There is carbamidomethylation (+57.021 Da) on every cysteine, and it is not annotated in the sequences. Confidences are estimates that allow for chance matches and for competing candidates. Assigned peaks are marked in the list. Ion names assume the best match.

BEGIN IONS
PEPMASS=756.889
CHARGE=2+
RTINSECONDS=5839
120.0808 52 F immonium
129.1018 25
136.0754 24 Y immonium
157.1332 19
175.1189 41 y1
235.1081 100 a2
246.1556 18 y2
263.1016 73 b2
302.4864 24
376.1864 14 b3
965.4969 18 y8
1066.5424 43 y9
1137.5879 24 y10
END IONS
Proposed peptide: DFIATSYQVLEAR
Assignment confidence: high, 99%
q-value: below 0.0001
Observed mass: 1511.763 Da
Order not shown by the fragments: D1-F2, S6-E11

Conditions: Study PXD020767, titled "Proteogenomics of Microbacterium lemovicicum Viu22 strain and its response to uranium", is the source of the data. Sample source (organism): Microbacterium sp. LEw-1055. The sample: strain: Viu22. The peptides come from proteins digested with trypsin. Note that the instrument was Q Exactive HF.